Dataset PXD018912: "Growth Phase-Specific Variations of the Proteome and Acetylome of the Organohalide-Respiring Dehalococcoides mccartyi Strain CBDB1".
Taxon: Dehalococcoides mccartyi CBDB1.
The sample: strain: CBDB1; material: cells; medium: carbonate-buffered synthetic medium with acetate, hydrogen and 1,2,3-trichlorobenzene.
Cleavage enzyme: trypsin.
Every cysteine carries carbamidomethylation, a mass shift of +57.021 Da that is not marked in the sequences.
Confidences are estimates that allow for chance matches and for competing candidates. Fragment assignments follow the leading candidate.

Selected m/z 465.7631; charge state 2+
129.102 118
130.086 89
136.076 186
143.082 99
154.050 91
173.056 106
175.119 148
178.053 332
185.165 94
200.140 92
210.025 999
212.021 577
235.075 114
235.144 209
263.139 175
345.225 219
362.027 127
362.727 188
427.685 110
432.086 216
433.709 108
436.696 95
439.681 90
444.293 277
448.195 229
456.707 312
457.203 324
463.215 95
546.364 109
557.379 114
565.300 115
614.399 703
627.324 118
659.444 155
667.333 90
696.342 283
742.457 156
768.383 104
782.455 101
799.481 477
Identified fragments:
175.119  y1
345.225  y3
444.293  y4
557.379  y5
614.399  y6
742.457  y7
782.455  y8-17
799.481  y8
Match: MGQGLVAVR
Probability correct: 99%
Precursor mass error: -0.0 ppm | Matched intensity: 26% | Bond coverage: 7 of 8 | From protein: Phosphoenolpyruvate synthase (ppsA, A0A916KM13) | Protein positions: 109-117 | Species: Dehalococcoides mccartyi | Stretches of unproven order: A7-V8